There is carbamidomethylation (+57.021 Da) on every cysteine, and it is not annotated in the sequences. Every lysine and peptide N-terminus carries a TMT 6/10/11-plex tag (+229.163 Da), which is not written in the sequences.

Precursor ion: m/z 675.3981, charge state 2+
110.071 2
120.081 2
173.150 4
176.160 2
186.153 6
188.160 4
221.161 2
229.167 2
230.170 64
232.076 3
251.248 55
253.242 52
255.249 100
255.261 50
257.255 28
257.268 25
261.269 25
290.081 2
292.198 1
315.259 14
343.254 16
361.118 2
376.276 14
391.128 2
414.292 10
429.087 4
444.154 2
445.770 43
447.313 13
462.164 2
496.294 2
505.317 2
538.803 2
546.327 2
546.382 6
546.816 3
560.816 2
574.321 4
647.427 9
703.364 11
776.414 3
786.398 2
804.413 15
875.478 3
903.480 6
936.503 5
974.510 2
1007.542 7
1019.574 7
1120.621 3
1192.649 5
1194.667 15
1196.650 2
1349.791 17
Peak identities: intact tag 230.170, a1 315.259, b1 343.254, y1 376.276, b2 414.292, y2 447.313, a3 546.327, y3 546.382, b3 574.321, y4 647.427, b4 703.364, a5 776.414, b5-H2O 786.398, b5 804.413, b6 903.480, y6 936.503, b7 974.510, y7 1007.542, parent 1349.791
Ranking:
1. IACETVAK, probability 99%
Chemical formula: C53[13C]8H106N12[15N]2O17S
Calculated mass: 1348.7790 Da
Precursor error: +1.9 ppm
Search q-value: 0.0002
Taxon: Cyprinodon variegatus

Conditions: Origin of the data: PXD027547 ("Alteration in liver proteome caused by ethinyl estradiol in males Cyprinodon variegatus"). Species sampled: Cyprinodon variegatus. Protease for the digest: trypsin. Acquisition was done on LTQ Orbitrap Elite.